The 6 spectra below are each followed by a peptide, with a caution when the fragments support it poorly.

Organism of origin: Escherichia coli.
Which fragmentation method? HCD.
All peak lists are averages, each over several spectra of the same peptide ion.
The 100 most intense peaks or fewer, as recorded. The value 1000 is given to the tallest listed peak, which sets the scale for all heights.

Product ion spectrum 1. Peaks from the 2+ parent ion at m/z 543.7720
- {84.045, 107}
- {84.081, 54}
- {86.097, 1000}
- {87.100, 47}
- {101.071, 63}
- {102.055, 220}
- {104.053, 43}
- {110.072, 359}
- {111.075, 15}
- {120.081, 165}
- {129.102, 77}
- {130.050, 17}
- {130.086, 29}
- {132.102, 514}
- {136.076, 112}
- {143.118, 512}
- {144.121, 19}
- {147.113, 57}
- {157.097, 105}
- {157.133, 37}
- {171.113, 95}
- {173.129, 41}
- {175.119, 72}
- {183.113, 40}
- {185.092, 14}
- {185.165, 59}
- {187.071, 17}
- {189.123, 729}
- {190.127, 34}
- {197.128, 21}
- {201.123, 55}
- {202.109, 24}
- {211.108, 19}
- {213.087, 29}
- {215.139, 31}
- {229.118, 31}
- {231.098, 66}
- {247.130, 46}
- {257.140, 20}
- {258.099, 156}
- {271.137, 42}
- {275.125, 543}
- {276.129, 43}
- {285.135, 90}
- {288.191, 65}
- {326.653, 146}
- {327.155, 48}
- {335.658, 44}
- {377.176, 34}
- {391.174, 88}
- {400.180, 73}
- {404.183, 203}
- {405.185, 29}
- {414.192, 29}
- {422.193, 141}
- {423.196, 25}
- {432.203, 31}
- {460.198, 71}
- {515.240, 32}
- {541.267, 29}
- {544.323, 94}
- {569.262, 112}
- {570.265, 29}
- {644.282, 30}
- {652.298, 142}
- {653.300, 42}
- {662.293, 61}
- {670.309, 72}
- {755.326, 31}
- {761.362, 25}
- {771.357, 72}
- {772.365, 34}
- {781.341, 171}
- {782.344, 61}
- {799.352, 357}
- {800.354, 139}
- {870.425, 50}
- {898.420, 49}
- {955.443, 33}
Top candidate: HHFFTEVGL (99%)
PTMs: none
Chemical formula: C52H71N13O13
Share of listed intensity explained: 78%
Fragment matches:
132.102  y1
189.123  y2
288.191  y3
275.125  b2
422.193  b3
569.262  b4
285.135  b4^2+
670.309  b5
335.658  b5^2+
799.352  b6
400.180  b6^2+
898.420  b7
955.443  b8
171.113  y2-H2O
404.183  b3-H2O
652.298  b5-H2O
326.653  b5-H2O^2+
781.341  b6-H2O
391.174  b6-H2O^2+
247.130  a2
541.267  a4
771.357  a6
870.425  a7
129.102  internal-VG-CO
157.097  internal-VG
201.123  internal-EV-CO
211.108  internal-EV-H2O
213.087  internal-TE-H2O
229.118  internal-EV
231.098  internal-TE
432.203  internal-HFF
84.045  immonium E-H2O
86.097  immonium L/I
102.055  immonium E
110.072  immonium H
120.081  immonium F
87.100  immonium L/I isotope
111.075  immonium H isotope
190.127  y2 isotope
276.129  b2 isotope
327.155  b5-H2O^2+ isotope
405.185  b3-H2O isotope
423.196  b3 isotope
570.265  b4 isotope
653.300  b5-H2O isotope
772.365  a6 isotope
782.344  b6-H2O isotope
800.354  b6 isotope

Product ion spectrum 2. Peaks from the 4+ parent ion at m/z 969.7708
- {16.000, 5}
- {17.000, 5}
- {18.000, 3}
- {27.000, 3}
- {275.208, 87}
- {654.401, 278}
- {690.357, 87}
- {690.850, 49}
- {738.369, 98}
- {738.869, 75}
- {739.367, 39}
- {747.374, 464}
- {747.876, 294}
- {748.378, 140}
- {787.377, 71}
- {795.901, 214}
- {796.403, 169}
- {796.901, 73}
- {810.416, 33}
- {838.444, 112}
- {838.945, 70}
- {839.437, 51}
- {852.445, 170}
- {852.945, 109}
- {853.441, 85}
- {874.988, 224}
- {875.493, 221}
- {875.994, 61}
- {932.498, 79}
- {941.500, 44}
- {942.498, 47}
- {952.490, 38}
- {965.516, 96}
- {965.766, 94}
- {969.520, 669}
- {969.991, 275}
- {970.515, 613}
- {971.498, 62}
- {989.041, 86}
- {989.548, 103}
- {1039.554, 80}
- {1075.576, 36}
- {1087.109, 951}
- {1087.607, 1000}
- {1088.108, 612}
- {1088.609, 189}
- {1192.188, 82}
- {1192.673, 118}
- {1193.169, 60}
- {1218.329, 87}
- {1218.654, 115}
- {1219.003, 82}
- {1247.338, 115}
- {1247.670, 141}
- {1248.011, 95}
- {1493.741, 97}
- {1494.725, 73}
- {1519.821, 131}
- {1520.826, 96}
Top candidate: HSADEITVRDLAANPIPVLDGELVGALRPSDAPLTPR (60%)
Fragment matches:
654.401  y6
874.988  y17^2+
932.498  y18^2+
989.041  y19^2+
1087.109  y21^2+
1192.188  y23^2+
690.357  b13^2+
1493.741  b14
747.374  b14^2+
795.901  b15^2+
852.445  b16^2+
838.444  y8-H2O
738.369  b14-H2O^2+
787.377  b15-NH3^2+
941.500  b18-H2O^2+
965.516  precursor-NH3^4+
690.850  b13^2+ isotope
738.869  b14-H2O^2+ isotope
739.367  b14-H2O^2+ 2nd isotope
747.876  b14^2+ isotope
748.378  b14^2+ 2nd isotope
796.403  b15^2+ isotope
796.901  b15^2+ 2nd isotope
839.437  y8-H2O isotope
852.945  b16^2+ isotope
853.441  b16^2+ 2nd isotope
875.493  y17^2+ isotope
875.994  y17^2+ 2nd isotope
965.766  precursor-NH3^4+ isotope
989.548  y19^2+ isotope
1087.607  y21^2+ isotope
1088.108  y21^2+ 2nd isotope
1088.609  y21^2+ 3rd isotope
1192.673  y23^2+ isotope
1193.169  y23^2+ 2nd isotope
1494.725  b14 isotope

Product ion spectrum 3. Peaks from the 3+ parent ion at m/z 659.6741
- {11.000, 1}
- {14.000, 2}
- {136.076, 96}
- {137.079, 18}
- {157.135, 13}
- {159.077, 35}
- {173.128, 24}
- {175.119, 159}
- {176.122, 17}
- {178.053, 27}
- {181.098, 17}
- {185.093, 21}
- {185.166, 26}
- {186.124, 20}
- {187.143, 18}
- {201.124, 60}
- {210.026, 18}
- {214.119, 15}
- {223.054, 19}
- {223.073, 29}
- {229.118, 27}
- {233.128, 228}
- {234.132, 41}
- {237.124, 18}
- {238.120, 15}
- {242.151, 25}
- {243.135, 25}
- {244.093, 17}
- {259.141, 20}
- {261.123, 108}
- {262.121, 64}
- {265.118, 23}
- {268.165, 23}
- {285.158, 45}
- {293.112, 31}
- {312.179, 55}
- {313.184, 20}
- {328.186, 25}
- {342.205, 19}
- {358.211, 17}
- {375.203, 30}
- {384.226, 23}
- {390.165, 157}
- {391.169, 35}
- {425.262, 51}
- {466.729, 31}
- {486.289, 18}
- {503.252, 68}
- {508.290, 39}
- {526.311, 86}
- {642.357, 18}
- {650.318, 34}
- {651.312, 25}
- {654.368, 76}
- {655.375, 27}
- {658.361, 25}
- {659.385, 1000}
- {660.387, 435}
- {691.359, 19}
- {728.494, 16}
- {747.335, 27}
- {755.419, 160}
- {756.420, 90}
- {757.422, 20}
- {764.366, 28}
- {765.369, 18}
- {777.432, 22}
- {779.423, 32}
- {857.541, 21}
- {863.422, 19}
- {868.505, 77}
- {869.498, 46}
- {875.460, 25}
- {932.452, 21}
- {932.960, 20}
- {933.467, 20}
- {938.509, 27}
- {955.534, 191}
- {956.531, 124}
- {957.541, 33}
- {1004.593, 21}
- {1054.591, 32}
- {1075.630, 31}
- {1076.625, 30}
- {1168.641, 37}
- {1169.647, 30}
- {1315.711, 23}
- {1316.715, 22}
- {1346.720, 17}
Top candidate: GTPYEIFN[Deamidated]VSLTQTLHR (99%)
PTMs: deamidation on N8
Chemical formula: C89H137N23O28
Share of listed intensity explained: 36%
Fragment matches:
175.119  y1
312.179  y2
425.262  y3
526.311  y4
654.368  y5
755.419  y6
868.505  y7
955.534  y8
1054.591  y9
159.077  b2
938.509  y8-NH3
238.120  b3-H2O
390.165  internal-PYE
503.252  internal-PYEI
650.318  internal-PYEIF
136.076  immonium Y
137.079  immonium Y isotope
176.122  y1 isotope
313.184  y2 isotope
391.169  internal-PYE isotope
651.312  internal-PYEIF isotope
655.375  y5 isotope
756.420  y6 isotope
757.422  y6 2nd isotope
869.498  y7 isotope
956.531  y8 isotope
957.541  y8 2nd isotope

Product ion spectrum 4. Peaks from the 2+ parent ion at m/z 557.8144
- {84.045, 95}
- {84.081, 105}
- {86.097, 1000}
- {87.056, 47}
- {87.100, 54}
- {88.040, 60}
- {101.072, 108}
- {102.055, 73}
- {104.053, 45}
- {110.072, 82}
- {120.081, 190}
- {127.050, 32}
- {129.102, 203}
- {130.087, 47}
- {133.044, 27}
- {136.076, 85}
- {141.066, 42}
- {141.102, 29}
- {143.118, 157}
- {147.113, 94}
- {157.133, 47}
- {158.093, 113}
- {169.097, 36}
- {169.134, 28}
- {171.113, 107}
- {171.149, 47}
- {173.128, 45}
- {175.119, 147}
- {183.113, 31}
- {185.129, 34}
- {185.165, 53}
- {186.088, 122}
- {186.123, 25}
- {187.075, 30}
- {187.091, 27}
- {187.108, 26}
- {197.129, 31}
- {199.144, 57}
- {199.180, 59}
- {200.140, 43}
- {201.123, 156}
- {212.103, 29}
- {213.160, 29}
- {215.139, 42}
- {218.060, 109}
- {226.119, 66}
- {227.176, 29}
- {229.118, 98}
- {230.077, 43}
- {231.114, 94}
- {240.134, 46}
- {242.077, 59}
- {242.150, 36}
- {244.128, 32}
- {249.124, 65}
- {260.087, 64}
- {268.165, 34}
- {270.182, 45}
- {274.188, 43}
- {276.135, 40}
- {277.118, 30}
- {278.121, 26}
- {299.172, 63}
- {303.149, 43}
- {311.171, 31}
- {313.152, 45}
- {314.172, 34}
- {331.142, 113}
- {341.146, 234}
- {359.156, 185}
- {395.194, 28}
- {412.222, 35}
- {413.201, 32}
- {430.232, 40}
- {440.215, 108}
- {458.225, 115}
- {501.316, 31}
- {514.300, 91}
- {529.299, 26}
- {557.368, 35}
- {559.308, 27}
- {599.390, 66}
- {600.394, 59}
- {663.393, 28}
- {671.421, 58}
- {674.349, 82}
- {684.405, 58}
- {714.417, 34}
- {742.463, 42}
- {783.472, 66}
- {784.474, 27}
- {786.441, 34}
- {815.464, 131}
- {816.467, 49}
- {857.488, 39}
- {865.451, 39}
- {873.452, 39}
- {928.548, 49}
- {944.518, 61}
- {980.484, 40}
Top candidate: GLSDAAVNLVR (99%)
PTMs: none
Chemical formula: C47H83N15O16
Share of listed intensity explained: 28%
Fragment matches:
175.119  y1
274.188  y2
501.316  y4
671.421  y6
742.463  y7
857.488  y8
944.518  y9
171.113  b2
158.093  y1-NH3
240.134  b3-H2O
143.118  a2
242.150  internal-AAV
86.097  immonium L/I
87.056  immonium N
88.040  immonium D
87.100  immonium L/I isotope

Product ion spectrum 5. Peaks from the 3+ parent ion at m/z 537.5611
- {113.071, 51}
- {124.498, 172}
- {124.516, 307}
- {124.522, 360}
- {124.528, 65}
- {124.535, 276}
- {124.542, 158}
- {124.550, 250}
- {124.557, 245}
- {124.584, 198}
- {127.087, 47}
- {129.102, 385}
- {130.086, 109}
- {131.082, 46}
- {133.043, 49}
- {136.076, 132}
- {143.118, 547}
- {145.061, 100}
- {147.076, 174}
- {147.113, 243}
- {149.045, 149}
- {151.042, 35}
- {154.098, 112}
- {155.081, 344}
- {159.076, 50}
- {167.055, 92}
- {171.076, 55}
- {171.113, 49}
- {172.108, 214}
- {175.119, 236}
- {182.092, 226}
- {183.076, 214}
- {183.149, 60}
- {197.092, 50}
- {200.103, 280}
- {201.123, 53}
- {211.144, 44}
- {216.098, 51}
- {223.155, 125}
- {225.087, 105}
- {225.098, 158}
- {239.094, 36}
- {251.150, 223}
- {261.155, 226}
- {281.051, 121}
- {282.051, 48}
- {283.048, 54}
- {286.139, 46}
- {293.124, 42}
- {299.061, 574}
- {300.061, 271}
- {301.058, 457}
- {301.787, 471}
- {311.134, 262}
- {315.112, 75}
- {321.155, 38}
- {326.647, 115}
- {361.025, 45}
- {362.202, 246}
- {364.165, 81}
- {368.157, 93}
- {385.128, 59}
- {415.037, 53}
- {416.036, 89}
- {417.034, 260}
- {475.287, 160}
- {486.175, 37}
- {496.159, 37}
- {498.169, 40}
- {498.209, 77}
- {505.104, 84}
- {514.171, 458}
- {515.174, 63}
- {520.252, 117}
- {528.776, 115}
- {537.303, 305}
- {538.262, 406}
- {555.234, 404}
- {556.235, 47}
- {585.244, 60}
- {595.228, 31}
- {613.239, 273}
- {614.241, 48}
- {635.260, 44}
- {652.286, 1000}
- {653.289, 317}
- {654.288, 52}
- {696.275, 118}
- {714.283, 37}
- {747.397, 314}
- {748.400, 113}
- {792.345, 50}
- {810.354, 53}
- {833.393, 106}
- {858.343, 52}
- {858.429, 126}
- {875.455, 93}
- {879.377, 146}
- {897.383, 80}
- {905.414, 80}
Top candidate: HSC[Carbamidomethyl]EVTSGTPGC[Carbamidomethyl]YR (99%)
PTMs: carbamidomethylation on C3 and carbamidomethylation on C12
Chemical formula: C64H99N21O24S2
Share of listed intensity explained: 27%
Fragment matches:
175.119  y1
498.209  y3
555.234  y4
652.286  y5
326.647  y5^2+
810.354  y7
897.383  y8
225.098  b2
385.128  b3
514.171  b4
613.239  b5
714.283  b6
858.343  b8
321.155  y2-NH3
635.260  y5-NH3
792.345  y7-H2O
879.377  y8-H2O
496.159  b4-H2O
595.228  b5-H2O
696.275  b6-H2O
486.175  a4
585.244  a5
315.112  internal-PGC[Carbamidomethyl]
133.043  immonium C(cam)
136.076  immonium Y
515.174  b4 isotope
556.235  y4 isotope
614.241  b5 isotope
653.289  y5 isotope
654.288  y5 2nd isotope

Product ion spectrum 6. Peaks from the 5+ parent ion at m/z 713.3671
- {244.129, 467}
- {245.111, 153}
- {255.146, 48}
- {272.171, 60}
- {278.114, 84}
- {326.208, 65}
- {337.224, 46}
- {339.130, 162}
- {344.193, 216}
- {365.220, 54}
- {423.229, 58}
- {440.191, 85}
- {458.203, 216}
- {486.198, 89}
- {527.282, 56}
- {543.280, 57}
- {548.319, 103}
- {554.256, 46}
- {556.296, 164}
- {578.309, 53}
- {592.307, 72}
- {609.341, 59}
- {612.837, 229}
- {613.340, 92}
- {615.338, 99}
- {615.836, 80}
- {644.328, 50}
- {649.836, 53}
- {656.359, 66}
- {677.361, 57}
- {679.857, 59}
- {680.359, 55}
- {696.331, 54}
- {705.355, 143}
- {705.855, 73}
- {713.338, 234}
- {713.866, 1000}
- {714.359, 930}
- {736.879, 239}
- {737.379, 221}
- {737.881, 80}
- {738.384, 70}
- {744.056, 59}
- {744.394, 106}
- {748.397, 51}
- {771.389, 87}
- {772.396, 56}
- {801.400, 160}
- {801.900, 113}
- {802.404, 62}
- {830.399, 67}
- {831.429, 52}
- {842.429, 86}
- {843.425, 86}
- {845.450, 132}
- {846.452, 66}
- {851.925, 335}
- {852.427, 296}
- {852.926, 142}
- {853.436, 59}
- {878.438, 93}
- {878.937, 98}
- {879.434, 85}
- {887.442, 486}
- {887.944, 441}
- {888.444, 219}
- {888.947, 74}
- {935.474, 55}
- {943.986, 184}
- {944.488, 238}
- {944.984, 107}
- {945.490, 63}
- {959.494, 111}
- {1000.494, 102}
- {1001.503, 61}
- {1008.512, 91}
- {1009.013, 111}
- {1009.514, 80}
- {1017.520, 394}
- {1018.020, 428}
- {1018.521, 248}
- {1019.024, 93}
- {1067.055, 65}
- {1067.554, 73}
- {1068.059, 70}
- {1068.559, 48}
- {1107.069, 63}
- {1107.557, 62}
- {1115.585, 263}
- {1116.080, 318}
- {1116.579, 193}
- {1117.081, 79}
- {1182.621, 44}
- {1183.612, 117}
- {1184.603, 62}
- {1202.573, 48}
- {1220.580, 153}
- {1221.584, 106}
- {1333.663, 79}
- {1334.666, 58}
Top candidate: GKLDEIDATGYGIPVFIATENEERVPAEYLPR (99%)
PTMs: none
Chemical formula: C160H248N40O52
Share of listed intensity explained: 64%
Fragment matches:
272.171  y2
548.319  y4
677.361  y5
748.397  y6
845.450  y7
423.229  y7^2+
615.338  y10^2+
679.857  y11^2+
736.879  y12^2+
801.400  y13^2+
851.925  y14^2+
887.442  y15^2+
943.986  y16^2+
1017.520  y17^2+
1067.055  y18^2+
1115.585  y19^2+
744.056  y19^3+
543.280  b5
656.359  b6
771.389  b7
842.429  b8
1000.494  b10
1220.580  b12
1333.663  b13
255.146  y2-NH3
878.438  y15-H2O^2+
935.474  y16-NH3^2+
1008.512  y17-H2O^2+
1107.069  y19-NH3^2+
1202.573  b12-H2O
278.114  internal-GYG
344.193  internal-PVF
615.836  y10^2+ isotope
680.359  y11^2+ isotope
737.379  y12^2+ isotope
737.881  y12^2+ 2nd isotope
738.384  y12^2+ 3rd isotope
744.394  y19^3+ isotope
772.396  b7 isotope
801.900  y13^2+ isotope
802.404  y13^2+ 2nd isotope
843.425  b8 isotope
846.452  y7 isotope
852.427  y14^2+ isotope
852.926  y14^2+ 2nd isotope
853.436  y14^2+ 3rd isotope
878.937  y15-H2O^2+ isotope
879.434  y15-H2O^2+ 2nd isotope
887.944  y15^2+ isotope
888.444  y15^2+ 2nd isotope
888.947  y15^2+ 3rd isotope
944.488  y16^2+ isotope
944.984  y16^2+ 2nd isotope
945.490  y16^2+ 3rd isotope
1001.503  b10 isotope
1009.013  y17-H2O^2+ isotope
1009.514  y17-H2O^2+ 2nd isotope
1018.020  y17^2+ isotope
1018.521  y17^2+ 2nd isotope
1019.024  y17^2+ 3rd isotope
1067.554  y18^2+ isotope
1068.059  y18^2+ 2nd isotope
1068.559  y18^2+ 3rd isotope
1107.557  y19-NH3^2+ isotope
1116.080  y19^2+ isotope
1116.579  y19^2+ 2nd isotope
1117.081  y19^2+ 3rd isotope
1221.584  b12 isotope
1334.666  b13 isotope